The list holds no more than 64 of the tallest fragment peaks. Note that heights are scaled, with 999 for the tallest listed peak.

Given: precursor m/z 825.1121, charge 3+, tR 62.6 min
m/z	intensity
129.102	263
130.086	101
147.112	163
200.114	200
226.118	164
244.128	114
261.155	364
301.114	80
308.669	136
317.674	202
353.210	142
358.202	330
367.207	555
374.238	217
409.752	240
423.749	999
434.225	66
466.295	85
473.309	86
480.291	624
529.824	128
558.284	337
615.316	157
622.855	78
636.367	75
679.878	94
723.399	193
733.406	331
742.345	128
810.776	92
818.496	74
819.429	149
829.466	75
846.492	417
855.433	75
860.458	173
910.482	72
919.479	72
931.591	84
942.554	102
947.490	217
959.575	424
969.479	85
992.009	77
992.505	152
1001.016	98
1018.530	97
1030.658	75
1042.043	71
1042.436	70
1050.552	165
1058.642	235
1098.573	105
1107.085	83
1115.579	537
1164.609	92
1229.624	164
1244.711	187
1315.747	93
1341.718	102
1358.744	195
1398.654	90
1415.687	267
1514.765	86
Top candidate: (+43.01)-RPHLSVILVGENPASHSYVLNK
Certainty: 99%
Other possibilities: none found
Modified residues: carbamylation on the N-terminus | Precursor mass error: -3.7 ppm | Bonds covered: 18 of 21 | From protein: Bifunctional methylenetetrahydrofolate dehydrogenase/cyclohydrolase, mitochondrial (MTHFD2, P13995) | Position in protein: 67-88 | Precursor neutral mass: 2472.314 Da | Order not shown by the fragments: P2-H3, L4-S5, G10-E11
Fragment assignments: y1+ = 147.112, y2+ = 261.155, y3+ = 374.238, y4+ = 473.309, y5+ = 636.367, y6+ = 723.399, y7+ = 860.458, y8+ = 947.490, y9+ = 1018.530, y10+ = 1115.579, y11+ = 1229.624, y11++ = 615.316, y13+ = 1415.687, y14+ = 1514.765, b1+ = 200.114, b3+ = 434.225, b5++ = 317.674, b6+ = 733.406, b6++ = 367.207, b7+ = 846.492, b7++ = 423.749, b8+ = 959.575, b8++ = 480.291, b9+ = 1058.642, b9++ = 529.824, b11+ = 1244.711, b11++ = 622.855, b12+ = 1358.744, b12++ = 679.878, b17++ = 919.479, b18++ = 1001.016, b19++ = 1050.552, b20++ = 1107.085, y1-H2O+ = 129.102, y1-NH3+ = 130.086, y2-NH3+ = 244.128, y13-NH3+ = 1398.654, b5-H2O++ = 308.669, b6-H2O++ = 358.202, b7-NH3+ = 829.466, b8-NH3+ = 942.554, b12-NH3+ = 1341.718, b17-H2O++ = 910.482, b18-H2O++ = 992.009, b18-NH3++ = 992.505, b19-NH3++ = 1042.043, a7+ = 818.496, precursor-NH3+++ = 819.429, internal GEN = 301.114

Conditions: The sample comes from Homo sapiens. Recorded for this sample: run type: fraction series; strain: HEK293; material: cells; dose: 1 mg peptide; fraction: 06. The proteins were cleaved with trypsin. Fragmentation method: HCD.